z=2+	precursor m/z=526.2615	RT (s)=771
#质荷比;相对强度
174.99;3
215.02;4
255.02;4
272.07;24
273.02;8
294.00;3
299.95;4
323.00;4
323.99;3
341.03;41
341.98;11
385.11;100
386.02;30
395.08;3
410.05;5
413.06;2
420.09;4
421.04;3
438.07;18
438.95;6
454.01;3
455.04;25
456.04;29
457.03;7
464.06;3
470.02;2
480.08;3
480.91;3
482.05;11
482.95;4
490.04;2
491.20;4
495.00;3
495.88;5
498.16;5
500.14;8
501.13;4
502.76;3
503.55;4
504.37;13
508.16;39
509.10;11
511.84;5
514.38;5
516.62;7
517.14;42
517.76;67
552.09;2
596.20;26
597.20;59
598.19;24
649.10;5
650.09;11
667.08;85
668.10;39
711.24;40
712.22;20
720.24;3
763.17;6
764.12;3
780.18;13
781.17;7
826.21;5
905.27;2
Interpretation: ENPNLDPPR 35%
Peak identities:
- 174.99: y1+
- 255.02: y2-NH3+
- 272.07: y2+
- 323.00: b3-H2O+
- 341.03: b3+
- 438.07: b4-NH3+
- 438.95: b4-NH3+ isotope
- 455.04: b4+
- 517.14: parent-H2O++
- 597.20: y5+
- 598.19: y5+ isotope
- 711.24: y6+
- 712.22: y6+ isotope
- 763.17: b7-NH3+
- 764.12: b7-NH3+ isotope
- 780.18: b7+
- 781.17: b7+ isotope

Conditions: Sample origin: Homo sapiens. Digested with trypsin. Tandem mass spectra were obtained on LTQ Orbitrap Velos. Fragment m/z values are accurate only to about 0.5.